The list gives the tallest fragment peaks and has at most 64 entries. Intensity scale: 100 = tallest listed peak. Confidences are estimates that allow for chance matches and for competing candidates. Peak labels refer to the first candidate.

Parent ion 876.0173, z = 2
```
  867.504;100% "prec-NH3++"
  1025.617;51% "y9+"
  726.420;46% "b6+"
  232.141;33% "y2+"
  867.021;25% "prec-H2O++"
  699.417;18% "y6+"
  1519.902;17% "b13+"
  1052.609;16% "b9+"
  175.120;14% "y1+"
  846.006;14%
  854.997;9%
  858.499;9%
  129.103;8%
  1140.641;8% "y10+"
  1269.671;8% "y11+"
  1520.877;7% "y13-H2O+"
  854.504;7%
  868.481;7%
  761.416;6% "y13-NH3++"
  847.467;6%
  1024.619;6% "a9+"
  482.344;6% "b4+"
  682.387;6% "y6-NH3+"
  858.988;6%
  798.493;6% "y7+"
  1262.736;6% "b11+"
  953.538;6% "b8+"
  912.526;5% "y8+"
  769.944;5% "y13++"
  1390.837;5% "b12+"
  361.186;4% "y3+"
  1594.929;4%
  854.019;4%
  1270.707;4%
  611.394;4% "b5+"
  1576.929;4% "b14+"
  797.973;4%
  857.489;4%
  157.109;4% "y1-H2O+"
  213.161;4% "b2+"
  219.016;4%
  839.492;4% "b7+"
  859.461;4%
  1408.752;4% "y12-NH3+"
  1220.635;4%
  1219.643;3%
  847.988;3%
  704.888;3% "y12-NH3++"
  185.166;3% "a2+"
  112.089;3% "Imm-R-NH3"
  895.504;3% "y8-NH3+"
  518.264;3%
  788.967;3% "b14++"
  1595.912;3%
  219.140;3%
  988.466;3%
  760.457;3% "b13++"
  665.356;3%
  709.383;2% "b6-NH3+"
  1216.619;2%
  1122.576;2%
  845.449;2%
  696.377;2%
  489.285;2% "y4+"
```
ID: VLLREDLNVPLKEGR
Assignment confidence: secure
Modified residues: none; Chemical formula: C77H135N23O23; Precursor mass error: +5.7 ppm; Bond coverage: 11 of 14; From protein: Phosphoglycerate kinase (pgk, P62412); Residues: 16-30; Organism: Nitratidesulfovibrio vulgaris; Residues whose order the peaks leave open: V1-L2, L3-R4, P10-L11

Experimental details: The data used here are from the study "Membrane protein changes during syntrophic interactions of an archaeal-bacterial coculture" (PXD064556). Species listed for the study: Nitratidesulfovibrio vulgaris str. Hildenborough and Methanococcus maripaludis S2. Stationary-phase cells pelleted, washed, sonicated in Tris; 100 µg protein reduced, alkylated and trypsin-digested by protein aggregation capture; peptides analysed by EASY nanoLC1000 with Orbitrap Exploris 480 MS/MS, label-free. Recorded for this sample: material: whole cells; medium: CCMA medium, anaerobic, 37 °C; time: stationary phase. Protein cleavage by trypsin. Mass spectrometer: Orbitrap Exploris 480. Fragmentation method: HCD.